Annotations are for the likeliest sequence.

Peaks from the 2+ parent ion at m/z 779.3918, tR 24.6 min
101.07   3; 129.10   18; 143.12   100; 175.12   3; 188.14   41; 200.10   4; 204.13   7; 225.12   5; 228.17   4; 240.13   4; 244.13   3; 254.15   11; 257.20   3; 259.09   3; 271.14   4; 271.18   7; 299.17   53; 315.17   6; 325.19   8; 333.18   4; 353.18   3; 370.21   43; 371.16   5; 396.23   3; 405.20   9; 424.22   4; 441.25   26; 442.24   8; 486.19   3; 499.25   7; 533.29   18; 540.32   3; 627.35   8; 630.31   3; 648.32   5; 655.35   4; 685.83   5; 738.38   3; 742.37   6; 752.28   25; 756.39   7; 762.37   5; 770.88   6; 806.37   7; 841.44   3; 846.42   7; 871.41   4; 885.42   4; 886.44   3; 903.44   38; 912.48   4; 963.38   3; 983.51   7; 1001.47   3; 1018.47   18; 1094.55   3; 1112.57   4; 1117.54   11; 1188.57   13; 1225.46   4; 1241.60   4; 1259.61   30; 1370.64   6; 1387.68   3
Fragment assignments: 405.20 (y3), 533.29 (y4), 648.32 (y5), 846.42 (y7), 903.44 (y8), 1018.47 (y9), 1117.54 (y10), 1188.57 (y11), 1259.61 (y12), 630.31 (y12 2+), 1387.68 (y13), 299.17 (b2), 370.21 (b3), 441.25 (b4), 540.32 (b5), 655.35 (b6), 259.09 (y2-H2O), 1241.60 (y12-H2O), 1370.64 (y13-NH3), 685.83 (y13-NH3 2+), 353.18 (b3-NH3), 424.22 (b4-NH3), 143.12 (a1), 271.18 (a2), 627.35 (a6), 770.88 (prec-NH3 2+), 200.10 (int. QA), 244.13 (int. DK), 257.20 (int. KK), 271.14 (int. QAA), 371.16 (int. DGPT), 101.07 (Imm-Q)
Top hit: (+57.02)-LQAAVDGPTDKKEE (moderate)
Observed mass: 1556.769 Da

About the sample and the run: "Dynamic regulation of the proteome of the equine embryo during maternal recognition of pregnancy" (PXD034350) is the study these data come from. The sample material stems from Equus caballus. Embryo samples concentrated on 10K Amicon filters, short SDS-PAGE, in-gel reduction, alkylation, LysC and trypsin digestion; nano-LC on a 50 cm C18 EasySpray column coupled to a Q Exactive HF-X, data-dependent acquisition, MaxQuant analysis. Sample conditions: material: embryo (conceptus). Enzymatic digestion was performed using trypsin. Ion dissociation was performed by HCD.